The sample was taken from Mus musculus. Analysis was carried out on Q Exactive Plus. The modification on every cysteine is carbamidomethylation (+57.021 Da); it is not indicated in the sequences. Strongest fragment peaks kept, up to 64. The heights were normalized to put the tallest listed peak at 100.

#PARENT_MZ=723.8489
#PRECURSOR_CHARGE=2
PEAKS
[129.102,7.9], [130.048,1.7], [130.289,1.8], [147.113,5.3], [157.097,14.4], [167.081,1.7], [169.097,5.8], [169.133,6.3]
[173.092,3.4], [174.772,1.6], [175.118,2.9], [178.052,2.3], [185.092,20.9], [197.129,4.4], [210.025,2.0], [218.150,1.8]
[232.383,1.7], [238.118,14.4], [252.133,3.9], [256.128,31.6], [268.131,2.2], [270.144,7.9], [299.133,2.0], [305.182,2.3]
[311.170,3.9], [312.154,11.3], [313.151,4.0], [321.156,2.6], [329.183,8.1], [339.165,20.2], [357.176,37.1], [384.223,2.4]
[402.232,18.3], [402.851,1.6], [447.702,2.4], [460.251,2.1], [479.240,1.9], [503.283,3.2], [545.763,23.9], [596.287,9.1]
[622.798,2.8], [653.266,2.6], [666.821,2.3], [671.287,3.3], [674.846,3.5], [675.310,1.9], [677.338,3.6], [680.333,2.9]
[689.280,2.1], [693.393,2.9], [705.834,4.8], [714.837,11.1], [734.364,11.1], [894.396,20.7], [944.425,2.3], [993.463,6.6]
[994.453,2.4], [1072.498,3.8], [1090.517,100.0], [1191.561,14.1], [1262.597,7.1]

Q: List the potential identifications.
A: SPATPVCGSSTPSAK
Chance of being right: 99%

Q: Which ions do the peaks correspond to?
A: y1 147.113, y2 218.150, y3 305.182, y4 402.232, y5 503.283, y7 677.338, y8 734.364, y9 894.396, y9++ 447.702, y10 993.463, y11 1090.517, y11++ 545.763, y12 1191.561, y12++ 596.287, y13 1262.597, y14++ 680.333, b2 185.092, b3 256.128, b4 357.176, b10 944.425, y1-H2O 129.102, y4-H2O 384.223, y11-H2O 1072.498, y13-H2O++ 622.798, b2-H2O 167.081, b3-H2O 238.118, a2 157.097, a4 329.183, p-H2O++ 714.837, PA internal 169.097, PV-CO internal 169.133, AT internal 173.092, PV internal 197.129, PAT-H2O internal 252.133, PAT internal 270.144, y10 isotope 994.453